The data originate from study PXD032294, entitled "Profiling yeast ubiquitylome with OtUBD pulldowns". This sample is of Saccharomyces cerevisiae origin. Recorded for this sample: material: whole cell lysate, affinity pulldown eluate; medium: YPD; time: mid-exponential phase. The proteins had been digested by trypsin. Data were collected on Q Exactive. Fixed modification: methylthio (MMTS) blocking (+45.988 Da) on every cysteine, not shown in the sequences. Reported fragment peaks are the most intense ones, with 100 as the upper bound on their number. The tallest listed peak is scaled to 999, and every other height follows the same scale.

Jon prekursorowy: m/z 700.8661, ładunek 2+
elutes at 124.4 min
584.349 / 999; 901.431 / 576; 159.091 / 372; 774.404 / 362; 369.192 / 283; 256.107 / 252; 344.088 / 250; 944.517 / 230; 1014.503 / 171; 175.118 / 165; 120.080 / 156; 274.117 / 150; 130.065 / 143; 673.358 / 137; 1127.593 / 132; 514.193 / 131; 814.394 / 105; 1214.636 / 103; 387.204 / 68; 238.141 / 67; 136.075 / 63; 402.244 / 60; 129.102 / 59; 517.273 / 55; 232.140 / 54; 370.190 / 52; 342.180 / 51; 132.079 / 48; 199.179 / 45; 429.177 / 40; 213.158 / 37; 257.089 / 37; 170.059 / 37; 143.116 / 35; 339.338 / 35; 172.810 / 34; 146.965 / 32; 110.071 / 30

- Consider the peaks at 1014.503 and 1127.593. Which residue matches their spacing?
  The spacing comes out at 113.090. That corresponds to leucine or isoleucine (L/I), residue mass 113.084.

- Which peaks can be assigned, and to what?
  159.091 imm. W | 175.118 y1 | 256.107 b2-H2O | 274.117 b2 | 369.192 b3-H2O | 387.204 b3 | 584.349 y5 | 814.394 y7 | 901.431 y8 | 1014.503 y9 | 1127.593 y10 | 1214.636 y11

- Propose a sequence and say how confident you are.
  - WSLLSDDPQIAR - probable, 90%

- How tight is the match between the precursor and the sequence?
  Against the calculated m/z of 700.8621, the error is +5.8 ppm.

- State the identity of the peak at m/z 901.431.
  Peak m/z 901.431 -> y8: the last 8 residues (SDDPQIAR), charge 1+.